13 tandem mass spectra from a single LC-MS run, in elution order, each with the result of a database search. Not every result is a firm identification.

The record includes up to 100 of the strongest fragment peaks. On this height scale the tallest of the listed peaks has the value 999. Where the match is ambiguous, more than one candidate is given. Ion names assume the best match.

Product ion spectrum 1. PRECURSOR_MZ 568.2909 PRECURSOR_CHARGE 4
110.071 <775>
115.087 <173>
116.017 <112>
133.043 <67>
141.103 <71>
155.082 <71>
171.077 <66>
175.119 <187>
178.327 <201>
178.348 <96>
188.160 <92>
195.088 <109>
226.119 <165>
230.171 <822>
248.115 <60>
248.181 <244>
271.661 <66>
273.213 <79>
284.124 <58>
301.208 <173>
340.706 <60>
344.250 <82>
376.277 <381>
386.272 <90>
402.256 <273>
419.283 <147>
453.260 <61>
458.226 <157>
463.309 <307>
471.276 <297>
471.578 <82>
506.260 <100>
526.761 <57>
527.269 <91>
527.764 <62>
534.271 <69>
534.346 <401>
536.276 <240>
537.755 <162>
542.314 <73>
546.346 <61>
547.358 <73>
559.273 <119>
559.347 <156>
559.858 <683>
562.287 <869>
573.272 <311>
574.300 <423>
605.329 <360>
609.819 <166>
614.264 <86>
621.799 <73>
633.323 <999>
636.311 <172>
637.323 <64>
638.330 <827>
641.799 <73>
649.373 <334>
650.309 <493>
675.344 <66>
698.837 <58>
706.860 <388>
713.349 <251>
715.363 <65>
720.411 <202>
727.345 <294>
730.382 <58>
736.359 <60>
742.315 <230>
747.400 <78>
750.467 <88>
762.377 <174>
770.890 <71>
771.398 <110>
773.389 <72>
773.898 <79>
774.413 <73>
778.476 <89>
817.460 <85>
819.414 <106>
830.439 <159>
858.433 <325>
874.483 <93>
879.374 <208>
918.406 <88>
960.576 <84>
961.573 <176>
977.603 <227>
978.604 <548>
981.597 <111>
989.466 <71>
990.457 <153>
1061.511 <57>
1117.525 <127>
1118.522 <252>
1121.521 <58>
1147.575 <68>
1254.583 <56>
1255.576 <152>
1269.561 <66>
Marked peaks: none
Candidate: no peptide assigned
Measured neutral mass: 2269.134 Da

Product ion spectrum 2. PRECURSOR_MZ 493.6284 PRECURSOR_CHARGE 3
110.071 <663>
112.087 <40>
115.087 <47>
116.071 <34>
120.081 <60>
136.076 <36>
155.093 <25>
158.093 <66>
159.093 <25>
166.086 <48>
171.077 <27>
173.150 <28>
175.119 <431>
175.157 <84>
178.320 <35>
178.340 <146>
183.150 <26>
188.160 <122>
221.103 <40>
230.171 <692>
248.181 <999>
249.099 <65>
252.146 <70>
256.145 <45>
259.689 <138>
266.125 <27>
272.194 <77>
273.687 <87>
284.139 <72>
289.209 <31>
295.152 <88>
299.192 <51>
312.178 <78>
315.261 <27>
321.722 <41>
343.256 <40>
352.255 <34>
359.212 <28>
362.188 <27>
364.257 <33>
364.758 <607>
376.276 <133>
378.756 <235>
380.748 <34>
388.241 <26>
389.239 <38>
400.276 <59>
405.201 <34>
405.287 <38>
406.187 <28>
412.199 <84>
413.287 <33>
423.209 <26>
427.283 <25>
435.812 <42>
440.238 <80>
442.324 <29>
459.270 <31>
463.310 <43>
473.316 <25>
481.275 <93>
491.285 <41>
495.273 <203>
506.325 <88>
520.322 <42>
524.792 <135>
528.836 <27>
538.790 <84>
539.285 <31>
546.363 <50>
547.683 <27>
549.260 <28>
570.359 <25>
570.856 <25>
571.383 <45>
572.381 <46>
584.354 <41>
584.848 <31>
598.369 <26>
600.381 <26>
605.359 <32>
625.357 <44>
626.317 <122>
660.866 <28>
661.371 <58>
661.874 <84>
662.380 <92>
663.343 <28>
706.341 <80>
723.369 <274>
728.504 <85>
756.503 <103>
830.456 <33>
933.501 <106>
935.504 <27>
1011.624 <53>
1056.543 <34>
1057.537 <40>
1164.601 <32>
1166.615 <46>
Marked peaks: none
Candidate: no confident match
Measured neutral mass: 1477.863 Da

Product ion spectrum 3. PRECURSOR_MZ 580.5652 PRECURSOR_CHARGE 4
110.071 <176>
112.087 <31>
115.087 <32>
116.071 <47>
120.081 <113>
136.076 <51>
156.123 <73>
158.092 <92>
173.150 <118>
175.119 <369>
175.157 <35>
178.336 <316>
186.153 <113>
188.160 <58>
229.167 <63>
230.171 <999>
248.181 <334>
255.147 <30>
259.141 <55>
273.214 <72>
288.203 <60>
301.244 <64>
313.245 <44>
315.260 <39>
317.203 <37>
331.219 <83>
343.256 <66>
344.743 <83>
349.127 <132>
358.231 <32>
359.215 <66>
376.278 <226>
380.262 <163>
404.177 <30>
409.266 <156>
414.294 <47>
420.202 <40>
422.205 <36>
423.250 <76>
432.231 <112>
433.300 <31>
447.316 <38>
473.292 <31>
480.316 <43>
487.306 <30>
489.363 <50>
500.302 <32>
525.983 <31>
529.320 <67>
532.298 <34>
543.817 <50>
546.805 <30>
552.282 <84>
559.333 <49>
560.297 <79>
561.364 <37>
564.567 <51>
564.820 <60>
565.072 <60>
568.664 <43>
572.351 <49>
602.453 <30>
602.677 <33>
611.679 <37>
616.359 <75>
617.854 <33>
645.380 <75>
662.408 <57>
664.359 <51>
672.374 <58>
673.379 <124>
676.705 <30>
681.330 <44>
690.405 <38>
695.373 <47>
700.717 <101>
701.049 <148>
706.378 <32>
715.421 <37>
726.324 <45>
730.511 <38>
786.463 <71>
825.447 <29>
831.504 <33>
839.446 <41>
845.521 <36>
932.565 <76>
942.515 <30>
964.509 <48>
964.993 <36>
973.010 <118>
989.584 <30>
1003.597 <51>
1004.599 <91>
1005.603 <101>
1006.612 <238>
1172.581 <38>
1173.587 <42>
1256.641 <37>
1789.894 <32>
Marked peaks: 175.12 [y1 +R], 552.28 [y4 +EFT], 681.33 [y5 +E], 1256.64 [y8 +SMK(tmt)], 664.36 [y9++ +A], 359.22 [b1 +(tmt)-E], 845.52 [b3 +K(tmt)E], 532.30 [b5++ +M(ox)A], 158.09 [y1-NH3], 259.14 [y2-NH3], 331.22 [a1], 564.57 [precursor-CH4SO++++], 112.09 [imm R-NH3], 120.08 [imm F], 230.17 [tag ion], 564.82 [precursor-CH4SO++++ isotope], 565.07 [precursor-CH4SO++++ 2nd isotope]
Candidate: (tmt)-EK(tmt)EM(ox)ASMK(tmt)EEFTR
How sure: highly likely, 90%
Chemical formula: C91[13C]12H170N21[15N]3O31S2
Calculated monoisotopic mass: 2318.2219 Da
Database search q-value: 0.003
Organism: Homo sapiens
Measured neutral mass: 2318.232 Da

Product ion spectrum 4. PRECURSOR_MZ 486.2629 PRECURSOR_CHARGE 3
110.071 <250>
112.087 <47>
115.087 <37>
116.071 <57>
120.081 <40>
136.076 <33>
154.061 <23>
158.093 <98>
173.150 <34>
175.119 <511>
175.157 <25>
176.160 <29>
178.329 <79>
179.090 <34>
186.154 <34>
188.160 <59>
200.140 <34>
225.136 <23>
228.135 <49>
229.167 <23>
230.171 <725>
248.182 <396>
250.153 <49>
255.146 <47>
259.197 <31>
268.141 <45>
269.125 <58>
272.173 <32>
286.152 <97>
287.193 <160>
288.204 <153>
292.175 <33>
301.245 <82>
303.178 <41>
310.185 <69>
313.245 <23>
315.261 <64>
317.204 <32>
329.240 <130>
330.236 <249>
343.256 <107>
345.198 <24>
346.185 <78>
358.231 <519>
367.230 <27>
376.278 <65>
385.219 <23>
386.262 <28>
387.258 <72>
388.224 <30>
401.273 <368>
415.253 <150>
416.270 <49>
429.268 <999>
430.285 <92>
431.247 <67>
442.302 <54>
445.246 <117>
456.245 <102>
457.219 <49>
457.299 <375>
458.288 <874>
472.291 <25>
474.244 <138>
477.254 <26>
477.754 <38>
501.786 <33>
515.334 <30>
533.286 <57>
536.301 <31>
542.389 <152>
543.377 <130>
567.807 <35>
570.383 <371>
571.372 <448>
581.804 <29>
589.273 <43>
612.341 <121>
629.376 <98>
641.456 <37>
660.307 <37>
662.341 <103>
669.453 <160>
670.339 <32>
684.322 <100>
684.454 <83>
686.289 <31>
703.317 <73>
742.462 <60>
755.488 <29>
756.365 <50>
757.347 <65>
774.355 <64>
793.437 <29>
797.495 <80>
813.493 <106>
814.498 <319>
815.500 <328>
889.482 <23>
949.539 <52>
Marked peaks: none
Candidate: unassigned
Measured neutral mass: 1455.767 Da

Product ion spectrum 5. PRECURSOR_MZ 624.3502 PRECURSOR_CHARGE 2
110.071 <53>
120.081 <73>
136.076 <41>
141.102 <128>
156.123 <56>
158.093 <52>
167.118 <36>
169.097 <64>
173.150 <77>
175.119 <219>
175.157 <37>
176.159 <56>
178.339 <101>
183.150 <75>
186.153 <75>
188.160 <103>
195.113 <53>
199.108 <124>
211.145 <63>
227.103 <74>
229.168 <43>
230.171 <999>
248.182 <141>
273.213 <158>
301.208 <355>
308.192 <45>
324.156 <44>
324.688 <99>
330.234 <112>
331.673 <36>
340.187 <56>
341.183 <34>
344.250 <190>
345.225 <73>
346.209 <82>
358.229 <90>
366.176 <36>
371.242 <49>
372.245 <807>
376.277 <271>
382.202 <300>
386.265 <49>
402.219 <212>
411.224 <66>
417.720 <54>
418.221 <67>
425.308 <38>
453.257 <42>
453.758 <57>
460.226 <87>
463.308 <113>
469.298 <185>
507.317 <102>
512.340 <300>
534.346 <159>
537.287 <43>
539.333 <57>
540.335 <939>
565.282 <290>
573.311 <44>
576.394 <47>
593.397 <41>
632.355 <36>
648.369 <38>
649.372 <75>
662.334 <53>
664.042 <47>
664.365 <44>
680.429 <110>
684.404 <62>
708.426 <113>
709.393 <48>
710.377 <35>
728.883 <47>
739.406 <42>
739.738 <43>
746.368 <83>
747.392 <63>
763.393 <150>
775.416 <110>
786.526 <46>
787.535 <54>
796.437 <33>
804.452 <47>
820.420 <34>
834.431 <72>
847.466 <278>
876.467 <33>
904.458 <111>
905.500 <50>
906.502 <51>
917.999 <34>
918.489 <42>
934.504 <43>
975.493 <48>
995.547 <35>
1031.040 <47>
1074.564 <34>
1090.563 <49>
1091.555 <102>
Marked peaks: none
Candidate: none found
Measured neutral mass: 1246.686 Da

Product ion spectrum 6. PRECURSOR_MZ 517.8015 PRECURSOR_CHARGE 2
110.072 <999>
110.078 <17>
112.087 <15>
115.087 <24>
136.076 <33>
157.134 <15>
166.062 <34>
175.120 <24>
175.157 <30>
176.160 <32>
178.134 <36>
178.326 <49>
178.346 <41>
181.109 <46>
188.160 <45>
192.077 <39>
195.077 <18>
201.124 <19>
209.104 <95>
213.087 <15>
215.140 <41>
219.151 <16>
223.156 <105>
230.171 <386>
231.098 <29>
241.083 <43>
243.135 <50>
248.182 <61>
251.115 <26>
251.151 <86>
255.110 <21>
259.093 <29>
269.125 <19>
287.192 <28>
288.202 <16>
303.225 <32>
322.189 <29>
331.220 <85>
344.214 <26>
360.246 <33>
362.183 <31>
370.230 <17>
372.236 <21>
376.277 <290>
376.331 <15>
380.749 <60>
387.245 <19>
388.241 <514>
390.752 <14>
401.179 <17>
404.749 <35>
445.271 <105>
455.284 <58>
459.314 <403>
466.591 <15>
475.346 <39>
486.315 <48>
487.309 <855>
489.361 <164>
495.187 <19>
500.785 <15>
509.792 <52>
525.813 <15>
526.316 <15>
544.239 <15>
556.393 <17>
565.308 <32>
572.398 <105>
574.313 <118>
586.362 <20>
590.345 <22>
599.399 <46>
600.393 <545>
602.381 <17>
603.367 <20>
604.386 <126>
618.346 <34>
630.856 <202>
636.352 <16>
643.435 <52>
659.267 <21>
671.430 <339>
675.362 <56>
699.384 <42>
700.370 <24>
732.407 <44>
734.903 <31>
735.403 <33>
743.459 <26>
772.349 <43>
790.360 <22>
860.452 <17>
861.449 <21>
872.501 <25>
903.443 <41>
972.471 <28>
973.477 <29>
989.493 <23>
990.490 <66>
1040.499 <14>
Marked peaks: none
Candidate: not identified
Measured neutral mass: 1033.588 Da

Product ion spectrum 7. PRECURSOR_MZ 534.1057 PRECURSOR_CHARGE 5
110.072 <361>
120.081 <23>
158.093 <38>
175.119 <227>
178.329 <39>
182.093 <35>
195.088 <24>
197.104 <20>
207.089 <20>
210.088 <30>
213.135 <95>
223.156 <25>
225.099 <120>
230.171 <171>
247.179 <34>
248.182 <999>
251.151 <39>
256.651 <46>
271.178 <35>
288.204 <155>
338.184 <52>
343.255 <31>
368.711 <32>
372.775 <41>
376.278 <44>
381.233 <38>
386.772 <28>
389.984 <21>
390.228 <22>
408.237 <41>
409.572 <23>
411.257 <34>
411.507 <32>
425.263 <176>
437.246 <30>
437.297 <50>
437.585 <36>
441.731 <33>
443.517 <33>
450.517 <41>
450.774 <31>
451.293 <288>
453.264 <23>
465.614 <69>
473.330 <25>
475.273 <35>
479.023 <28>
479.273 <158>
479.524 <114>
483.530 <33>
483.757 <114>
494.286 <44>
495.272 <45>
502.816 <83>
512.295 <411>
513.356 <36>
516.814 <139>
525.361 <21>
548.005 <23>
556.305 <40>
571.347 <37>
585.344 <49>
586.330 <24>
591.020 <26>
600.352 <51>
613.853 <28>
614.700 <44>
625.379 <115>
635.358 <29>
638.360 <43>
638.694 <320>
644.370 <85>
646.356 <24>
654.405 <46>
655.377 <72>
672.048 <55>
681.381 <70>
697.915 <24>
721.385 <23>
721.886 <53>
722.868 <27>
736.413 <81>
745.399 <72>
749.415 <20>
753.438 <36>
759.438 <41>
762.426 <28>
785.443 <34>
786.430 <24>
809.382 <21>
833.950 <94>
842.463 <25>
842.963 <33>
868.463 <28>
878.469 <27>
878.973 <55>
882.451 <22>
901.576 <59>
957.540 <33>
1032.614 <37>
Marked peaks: none
Candidate: no confident match
Measured neutral mass: 2665.492 Da

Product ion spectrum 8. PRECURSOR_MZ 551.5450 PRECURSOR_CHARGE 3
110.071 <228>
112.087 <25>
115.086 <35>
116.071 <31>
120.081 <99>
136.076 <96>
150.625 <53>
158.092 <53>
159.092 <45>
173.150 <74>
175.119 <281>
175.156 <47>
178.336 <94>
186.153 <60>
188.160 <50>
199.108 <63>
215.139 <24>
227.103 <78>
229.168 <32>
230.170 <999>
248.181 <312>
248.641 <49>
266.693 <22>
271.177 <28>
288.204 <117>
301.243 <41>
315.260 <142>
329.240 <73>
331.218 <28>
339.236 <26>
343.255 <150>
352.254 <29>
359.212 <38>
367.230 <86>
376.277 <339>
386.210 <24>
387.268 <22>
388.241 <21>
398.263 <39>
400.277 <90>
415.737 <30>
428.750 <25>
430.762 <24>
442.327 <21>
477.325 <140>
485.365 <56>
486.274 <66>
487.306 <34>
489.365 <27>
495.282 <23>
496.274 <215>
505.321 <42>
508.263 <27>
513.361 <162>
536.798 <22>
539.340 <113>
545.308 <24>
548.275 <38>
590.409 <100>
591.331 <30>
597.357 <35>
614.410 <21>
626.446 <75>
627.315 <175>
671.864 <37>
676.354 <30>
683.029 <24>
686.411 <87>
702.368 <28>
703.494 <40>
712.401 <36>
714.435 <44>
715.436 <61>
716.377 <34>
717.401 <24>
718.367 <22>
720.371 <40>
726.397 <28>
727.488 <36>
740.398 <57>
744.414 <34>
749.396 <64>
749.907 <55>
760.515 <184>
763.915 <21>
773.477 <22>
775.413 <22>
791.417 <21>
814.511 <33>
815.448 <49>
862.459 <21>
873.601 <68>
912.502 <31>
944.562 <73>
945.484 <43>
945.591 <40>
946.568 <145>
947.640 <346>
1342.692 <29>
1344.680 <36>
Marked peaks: none
Candidate: none found
Measured neutral mass: 1651.613 Da

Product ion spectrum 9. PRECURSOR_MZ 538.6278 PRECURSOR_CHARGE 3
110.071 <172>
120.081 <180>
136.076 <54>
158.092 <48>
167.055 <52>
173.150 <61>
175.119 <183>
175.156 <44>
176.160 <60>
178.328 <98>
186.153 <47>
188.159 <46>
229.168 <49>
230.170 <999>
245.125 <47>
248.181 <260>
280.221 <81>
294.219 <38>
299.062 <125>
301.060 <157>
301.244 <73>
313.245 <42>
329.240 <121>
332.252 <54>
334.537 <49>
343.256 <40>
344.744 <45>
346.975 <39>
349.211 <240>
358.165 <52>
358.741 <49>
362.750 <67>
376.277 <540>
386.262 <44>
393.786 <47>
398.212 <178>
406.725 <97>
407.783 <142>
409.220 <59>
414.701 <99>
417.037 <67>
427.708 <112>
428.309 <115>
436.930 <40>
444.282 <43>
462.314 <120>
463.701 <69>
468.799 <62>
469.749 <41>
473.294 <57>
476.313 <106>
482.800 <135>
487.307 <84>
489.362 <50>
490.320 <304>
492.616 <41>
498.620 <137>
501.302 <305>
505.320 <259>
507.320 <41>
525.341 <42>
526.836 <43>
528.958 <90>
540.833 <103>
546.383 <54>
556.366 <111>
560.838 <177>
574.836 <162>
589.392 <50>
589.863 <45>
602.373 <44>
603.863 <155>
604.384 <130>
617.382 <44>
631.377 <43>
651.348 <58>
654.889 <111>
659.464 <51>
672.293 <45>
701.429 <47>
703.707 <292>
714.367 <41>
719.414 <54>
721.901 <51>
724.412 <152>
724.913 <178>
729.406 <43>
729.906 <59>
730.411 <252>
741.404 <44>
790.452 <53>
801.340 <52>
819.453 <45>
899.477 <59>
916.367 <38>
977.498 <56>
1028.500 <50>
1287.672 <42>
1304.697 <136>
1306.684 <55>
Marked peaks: none
Candidate: unknown
Measured neutral mass: 1612.862 Da

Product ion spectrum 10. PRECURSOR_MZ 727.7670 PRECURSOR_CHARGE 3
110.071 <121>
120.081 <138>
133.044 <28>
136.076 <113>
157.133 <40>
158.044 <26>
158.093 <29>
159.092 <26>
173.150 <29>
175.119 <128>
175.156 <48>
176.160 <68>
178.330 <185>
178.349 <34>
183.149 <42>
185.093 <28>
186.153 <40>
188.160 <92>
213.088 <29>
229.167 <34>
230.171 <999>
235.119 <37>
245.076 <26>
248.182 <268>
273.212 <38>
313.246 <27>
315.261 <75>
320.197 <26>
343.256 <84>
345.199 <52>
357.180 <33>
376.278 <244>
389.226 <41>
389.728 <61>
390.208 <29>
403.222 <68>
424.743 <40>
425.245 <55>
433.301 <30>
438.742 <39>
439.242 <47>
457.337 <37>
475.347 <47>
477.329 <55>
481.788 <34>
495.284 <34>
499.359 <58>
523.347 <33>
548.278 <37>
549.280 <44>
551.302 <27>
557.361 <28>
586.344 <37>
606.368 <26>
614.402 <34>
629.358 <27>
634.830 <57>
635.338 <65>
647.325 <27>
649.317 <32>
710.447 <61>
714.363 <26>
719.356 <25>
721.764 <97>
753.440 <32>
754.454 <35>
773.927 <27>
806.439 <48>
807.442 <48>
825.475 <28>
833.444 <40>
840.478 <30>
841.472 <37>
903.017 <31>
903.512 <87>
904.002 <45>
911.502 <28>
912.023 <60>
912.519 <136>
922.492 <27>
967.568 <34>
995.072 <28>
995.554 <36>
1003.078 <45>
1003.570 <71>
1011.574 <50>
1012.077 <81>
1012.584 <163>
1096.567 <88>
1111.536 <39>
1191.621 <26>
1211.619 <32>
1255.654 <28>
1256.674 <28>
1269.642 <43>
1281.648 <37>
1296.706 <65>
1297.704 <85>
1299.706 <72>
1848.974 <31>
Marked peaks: none
Candidate: not identified
Measured neutral mass: 2180.279 Da

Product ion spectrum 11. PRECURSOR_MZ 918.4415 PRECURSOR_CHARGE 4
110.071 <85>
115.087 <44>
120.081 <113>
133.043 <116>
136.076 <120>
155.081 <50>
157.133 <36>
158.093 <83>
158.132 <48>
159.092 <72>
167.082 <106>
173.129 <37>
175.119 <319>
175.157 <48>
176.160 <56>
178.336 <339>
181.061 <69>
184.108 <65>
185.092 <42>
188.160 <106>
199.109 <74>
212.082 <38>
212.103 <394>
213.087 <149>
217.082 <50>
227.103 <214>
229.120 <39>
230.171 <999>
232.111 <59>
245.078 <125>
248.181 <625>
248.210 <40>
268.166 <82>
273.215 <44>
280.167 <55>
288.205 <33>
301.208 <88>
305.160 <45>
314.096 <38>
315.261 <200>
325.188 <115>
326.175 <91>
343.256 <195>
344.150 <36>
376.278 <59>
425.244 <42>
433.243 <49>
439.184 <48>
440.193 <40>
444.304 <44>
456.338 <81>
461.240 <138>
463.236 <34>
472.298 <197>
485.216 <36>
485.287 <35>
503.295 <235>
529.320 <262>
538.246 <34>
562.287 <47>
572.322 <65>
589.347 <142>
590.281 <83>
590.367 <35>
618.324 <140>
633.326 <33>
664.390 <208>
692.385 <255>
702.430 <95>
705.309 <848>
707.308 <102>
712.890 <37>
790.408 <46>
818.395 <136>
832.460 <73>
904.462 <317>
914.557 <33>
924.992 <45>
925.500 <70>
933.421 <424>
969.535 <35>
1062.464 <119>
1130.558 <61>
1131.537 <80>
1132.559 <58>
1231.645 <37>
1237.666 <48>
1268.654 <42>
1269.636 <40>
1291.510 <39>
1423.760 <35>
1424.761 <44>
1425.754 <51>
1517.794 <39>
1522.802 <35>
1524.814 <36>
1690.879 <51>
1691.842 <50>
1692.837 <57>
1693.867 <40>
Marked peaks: none
Candidate: unassigned
Measured neutral mass: 3669.737 Da

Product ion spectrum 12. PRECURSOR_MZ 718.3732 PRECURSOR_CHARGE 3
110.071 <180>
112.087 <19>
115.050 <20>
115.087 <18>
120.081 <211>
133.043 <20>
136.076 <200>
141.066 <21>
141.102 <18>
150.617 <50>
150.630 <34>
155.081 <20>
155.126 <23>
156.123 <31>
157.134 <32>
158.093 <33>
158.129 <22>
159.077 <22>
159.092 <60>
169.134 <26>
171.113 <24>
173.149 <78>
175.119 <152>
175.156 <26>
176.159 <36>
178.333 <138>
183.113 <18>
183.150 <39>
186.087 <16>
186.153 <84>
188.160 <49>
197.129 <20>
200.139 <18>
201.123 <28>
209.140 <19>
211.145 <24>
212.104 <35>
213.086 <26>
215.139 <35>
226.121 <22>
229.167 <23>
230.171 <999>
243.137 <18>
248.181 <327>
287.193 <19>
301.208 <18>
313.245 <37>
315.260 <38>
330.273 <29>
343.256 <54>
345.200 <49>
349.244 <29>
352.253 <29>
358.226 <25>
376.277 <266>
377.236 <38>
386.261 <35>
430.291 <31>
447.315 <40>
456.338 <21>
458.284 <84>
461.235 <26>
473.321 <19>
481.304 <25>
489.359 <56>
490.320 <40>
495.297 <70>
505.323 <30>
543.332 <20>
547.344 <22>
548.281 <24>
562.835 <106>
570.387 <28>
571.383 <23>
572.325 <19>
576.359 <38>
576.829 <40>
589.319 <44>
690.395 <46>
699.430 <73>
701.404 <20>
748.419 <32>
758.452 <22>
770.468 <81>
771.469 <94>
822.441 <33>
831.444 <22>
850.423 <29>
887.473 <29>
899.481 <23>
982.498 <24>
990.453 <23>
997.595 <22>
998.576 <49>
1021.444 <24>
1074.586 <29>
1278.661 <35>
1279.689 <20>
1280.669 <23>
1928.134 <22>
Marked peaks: none
Candidate: unknown
Measured neutral mass: 2152.098 Da

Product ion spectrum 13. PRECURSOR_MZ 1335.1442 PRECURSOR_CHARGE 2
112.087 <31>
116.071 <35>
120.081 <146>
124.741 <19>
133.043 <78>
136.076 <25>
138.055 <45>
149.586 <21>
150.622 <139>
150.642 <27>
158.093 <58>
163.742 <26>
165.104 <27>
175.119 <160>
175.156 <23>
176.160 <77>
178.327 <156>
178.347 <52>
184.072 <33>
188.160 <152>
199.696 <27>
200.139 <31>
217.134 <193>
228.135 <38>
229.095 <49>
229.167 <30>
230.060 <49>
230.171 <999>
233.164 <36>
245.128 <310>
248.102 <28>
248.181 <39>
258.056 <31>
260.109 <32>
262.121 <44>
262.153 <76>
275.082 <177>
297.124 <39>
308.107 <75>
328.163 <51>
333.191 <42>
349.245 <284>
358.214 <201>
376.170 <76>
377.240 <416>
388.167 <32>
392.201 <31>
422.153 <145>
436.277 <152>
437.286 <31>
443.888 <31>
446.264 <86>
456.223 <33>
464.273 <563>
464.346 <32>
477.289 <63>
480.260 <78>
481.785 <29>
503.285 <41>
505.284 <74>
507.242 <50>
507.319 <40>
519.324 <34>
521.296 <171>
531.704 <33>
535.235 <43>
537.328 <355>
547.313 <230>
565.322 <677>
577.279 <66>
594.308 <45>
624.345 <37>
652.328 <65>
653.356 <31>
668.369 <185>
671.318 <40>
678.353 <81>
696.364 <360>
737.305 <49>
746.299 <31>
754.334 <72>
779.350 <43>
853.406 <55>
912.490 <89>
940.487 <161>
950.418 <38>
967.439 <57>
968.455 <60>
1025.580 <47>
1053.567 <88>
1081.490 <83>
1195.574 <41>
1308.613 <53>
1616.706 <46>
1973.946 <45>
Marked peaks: 175.12 [y1 +R], 262.15 [y2 +S], 333.19 [y3 +A], 480.26 [y4 +F], 594.31 [y5 +N], 754.33 [y6 +C(cam)], 853.41 [y7 +V], 967.44 [y8 +N], 1081.49 [y9 +N], 1308.61 [y11 +NI], 377.24 [b1 +(tmt)-F], 464.27 [b2 +S], 565.32 [b3 +T], 696.36 [b4 +M], 940.49 [b6 +PF], 1053.57 [b7 +L], 158.09 [y1-NH3], 245.13 [y2-NH3], 577.28 [y5-NH3], 737.31 [y6-NH3], 950.42 [y8-NH3], 446.26 [b2-H2O], 547.31 [b3-H2O], 678.35 [b4-H2O], 349.25 [a1], 436.28 [a2], 537.33 [a3], 668.37 [a4], 912.49 [a6], 1025.58 [a7], 200.14 [NI-CO internal], 228.14 [NI internal], 229.10 [NN internal], 260.11 [VC(cam) internal], 262.12 [NF internal], 275.08 [C(cam)N internal], 308.11 [FC(cam) internal], 328.16 [NNV internal], 358.21 [PFL internal], 376.17 [MPF internal], 388.17 [C(cam)NI internal], 422.15 [FC(cam)N internal], 456.22 [NINN internal], 505.28 [PFLF internal], 535.24 [LFC(cam)N internal], 112.09 [imm R-NH3], 120.08 [imm F], 133.04 [imm C(cam)], 230.17 [tag ion]
Candidate: (tmt)-FSTMPFLFC(cam)NINNVC(cam)NFASR isolated at M+1
How sure: highly likely, 90%
Chemical formula: C116[13C]4H179N30[15N]O32S3
Calculated monoisotopic mass: 2667.2599 Da
Measured neutral mass: 2668.274 Da (M+1 peak)

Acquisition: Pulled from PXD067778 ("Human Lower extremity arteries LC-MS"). Sample organism: Homo sapiens. Experimental condition: material: lower extremity artery. Cleavage enzyme: trypsin. Instrument: TripleTOF 5600 (fragmentation by HCD).